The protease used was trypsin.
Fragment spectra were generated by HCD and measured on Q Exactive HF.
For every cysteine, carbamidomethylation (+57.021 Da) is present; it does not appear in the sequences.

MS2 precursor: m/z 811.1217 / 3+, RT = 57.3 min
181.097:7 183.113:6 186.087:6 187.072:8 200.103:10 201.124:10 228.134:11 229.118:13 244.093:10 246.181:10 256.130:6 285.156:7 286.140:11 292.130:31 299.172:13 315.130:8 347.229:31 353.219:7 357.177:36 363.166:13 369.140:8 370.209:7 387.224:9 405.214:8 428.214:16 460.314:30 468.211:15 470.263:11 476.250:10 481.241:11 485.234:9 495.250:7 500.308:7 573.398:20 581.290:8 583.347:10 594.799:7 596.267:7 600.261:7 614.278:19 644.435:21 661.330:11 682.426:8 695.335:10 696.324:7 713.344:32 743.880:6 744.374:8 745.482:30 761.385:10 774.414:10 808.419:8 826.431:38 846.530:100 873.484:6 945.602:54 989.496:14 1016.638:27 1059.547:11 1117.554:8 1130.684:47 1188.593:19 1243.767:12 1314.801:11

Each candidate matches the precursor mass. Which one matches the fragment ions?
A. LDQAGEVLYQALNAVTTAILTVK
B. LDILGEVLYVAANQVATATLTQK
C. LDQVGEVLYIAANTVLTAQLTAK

Choose A, LDQAGEVLYQALNAVTTAILTVK. The number of matched b and y ions is 22 for A, 1 for B and 2 for C.

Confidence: firm, 99%
Ion assignments: y2 (246.18) | y3 (347.23) | y4 (460.31) | y5 (573.40) | y6 (644.44) | y7 (745.48) | y8 (846.53) | y9 (945.60) | y10 (1016.64) | y11 (1130.68) | y12 (1243.77) | y13 (1314.80) | b2 (229.12) | b3 (357.18) | b4 (428.21) | b5 (485.23) | b6 (614.28) | b7 (713.34) | b8 (826.43) | b9 (989.50) | b10 (1117.55) | b11 (1188.59) | y10-NH3(2+) (500.31) | b5-NH3 (468.21) | b6-H2O (596.27) | b7-H2O (695.34) | b7-NH3 (696.32) | b8-H2O (808.42) | a2 (201.12) | int. NA (186.09) | int. GE (187.07) | int. QA (200.10) | int. LN (228.13) | int. DQ (244.09) | int. NAV (285.16) | int. GEV (286.14) | int. YQ (292.13) | int. ALN (299.17) | int. DQA (315.13) | int. YQA (363.17) | int. ALNA (370.21) | int. TTAI (387.22) | int. LYQ (405.21) | int. LYQA (476.25)